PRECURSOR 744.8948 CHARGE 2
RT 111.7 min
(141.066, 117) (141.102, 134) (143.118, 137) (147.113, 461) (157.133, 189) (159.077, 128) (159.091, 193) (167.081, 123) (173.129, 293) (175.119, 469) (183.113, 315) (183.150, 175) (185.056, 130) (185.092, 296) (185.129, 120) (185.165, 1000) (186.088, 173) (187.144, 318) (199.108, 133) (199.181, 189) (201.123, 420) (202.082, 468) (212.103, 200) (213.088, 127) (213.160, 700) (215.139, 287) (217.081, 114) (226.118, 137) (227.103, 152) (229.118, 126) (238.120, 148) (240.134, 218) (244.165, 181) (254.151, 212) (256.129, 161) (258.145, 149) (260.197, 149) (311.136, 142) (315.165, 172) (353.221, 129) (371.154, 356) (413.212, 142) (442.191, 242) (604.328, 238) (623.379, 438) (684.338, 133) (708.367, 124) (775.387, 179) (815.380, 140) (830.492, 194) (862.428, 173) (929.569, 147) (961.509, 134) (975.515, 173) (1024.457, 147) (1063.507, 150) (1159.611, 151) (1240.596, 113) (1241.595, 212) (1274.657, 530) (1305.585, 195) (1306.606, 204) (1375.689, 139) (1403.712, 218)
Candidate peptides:
1. ITDN(deam)DVLIALDSAK (confidence 98%)
Measured neutral mass: 1487.775 Da
Interpreted peaks: 147.113 = y1, 187.144 = a2, 201.123 = y2-NH3, 215.139 = b2, 604.328 = y6, 830.492 = y8, 929.569 = y9, 1159.611 = y11, 1274.657 = y12, 1375.689 = y13

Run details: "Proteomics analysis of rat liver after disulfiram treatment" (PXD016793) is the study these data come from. organism=Rattus norvegicus. Recorded for this sample: strain: Sprague-Dawley; material: liver; treatment: none (standard diet alone); dose: 0 mg/kg body weight; medium: standard diet; time: 12 weeks. Protease used: trypsin. Instrument: Q Exactive (fragmentation by HCD).